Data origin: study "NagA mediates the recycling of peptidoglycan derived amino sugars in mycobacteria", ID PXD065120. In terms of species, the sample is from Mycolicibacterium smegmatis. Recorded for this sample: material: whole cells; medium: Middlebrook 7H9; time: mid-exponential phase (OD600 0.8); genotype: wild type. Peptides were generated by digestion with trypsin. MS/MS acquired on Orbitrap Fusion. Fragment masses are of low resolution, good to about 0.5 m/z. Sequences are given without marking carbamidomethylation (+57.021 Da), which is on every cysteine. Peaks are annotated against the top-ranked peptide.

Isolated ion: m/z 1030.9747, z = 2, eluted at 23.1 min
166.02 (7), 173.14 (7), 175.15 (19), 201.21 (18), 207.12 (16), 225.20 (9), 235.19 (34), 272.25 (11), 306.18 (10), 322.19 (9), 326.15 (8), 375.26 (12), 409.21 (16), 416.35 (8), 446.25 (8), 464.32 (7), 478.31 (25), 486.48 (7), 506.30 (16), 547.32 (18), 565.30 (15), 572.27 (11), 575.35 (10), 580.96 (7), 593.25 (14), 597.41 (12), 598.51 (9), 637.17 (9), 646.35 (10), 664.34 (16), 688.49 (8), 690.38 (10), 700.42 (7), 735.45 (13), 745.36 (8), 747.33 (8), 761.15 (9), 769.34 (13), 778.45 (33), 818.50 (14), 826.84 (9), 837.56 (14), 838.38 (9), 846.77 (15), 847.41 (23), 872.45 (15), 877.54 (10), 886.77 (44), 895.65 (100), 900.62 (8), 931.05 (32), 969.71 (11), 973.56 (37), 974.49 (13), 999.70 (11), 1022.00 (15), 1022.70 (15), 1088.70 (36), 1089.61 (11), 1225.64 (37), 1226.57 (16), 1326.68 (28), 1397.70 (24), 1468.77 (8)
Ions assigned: 175.15 -> y1, 409.21 -> y3, 572.27 -> y4, 700.42 -> y5, 872.45 -> y7, 1088.70 -> y9, 1225.64 -> y10, 1326.68 -> y11, 1397.70 -> y12, 1468.77 -> y13, 778.45 -> y14++, 895.65 -> y16++, 931.05 -> y17++, 201.21 -> b2, 272.25 -> b3, 506.30 -> b5, 593.25 -> b6, 664.34 -> b7, 735.45 -> b8, 745.36 -> b15++, 690.38 -> y12-H2O++, 886.77 -> y16-H2O++, 575.35 -> b6-H2O, 646.35 -> b7-H2O, 173.14 -> a2, 478.31 -> a5, 565.30 -> a6, 973.56 -> y8 or b10, 1022.00 -> precursor-H2O++, 1089.61 -> y9 isotope, 1226.57 -> y10 isotope
Putative peptide: AEAPHSAATHDTTAQYAYR (prob. 99%)
Mods: none
Chemical formula: C88H129N27O31
Theoretical neutral mass: 2059.9348 Da
Error: +0.0 ppm
Share of listed intensity explained: 64%
Bonds covered: 13 of 18